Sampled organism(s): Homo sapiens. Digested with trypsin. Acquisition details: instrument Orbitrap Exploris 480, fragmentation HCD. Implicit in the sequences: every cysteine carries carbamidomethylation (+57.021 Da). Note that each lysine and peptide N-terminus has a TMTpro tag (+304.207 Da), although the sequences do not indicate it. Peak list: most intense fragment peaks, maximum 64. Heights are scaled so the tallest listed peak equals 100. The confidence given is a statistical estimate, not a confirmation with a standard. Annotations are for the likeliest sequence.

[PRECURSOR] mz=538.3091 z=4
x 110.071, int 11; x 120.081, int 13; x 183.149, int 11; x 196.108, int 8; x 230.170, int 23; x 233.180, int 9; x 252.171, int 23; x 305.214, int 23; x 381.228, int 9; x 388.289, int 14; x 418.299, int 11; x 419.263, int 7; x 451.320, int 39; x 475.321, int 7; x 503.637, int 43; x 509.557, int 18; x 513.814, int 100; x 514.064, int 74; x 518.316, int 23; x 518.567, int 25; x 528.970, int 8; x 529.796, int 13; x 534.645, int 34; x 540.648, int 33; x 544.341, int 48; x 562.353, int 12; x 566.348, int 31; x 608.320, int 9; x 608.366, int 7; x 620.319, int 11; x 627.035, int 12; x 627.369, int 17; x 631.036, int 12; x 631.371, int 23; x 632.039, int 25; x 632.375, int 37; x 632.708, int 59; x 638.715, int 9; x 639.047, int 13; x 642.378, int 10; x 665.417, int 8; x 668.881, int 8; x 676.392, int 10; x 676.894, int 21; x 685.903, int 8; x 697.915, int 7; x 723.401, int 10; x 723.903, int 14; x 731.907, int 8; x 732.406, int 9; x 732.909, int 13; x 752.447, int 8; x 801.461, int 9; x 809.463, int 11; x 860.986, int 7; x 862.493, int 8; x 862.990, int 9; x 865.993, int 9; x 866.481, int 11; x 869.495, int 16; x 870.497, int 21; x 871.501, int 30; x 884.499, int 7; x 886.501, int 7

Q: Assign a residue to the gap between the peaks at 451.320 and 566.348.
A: The distance between the peaks is 115.028, which fits the residue mass of aspartate (D), 115.027.

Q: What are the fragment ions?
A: 451.320 is y1 +K, 566.348 is y2 +D, 665.417 is y3 +V, 752.447 is y4 +S, 503.637 is y10^3, 418.299 is b1 +L, 475.321 is b2 +G, 697.915 is y9-17^2, 544.341 is b3-98, 801.461 is b12-98^2, 513.814 is p-98^4, 110.071 is imm(H), 305.214 is cleaved tag, 514.064 is p-98^4+i

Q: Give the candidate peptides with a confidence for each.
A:
1. LGS(ph)PHRRPLSVDK, very likely, 95%
2. LGSPHRRPLS(ph)VDK, long shot, 5%
The fragments leave the site open.

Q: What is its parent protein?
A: CREB-regulated transcription coactivator 1 (CRTC1, Q6UUV9), residues 111 to 123.

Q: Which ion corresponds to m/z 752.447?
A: You are looking at y4 at m/z 752.447, which corresponds to the last 4 residues (SVDK), charge 1+.

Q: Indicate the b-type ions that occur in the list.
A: b1 and b2.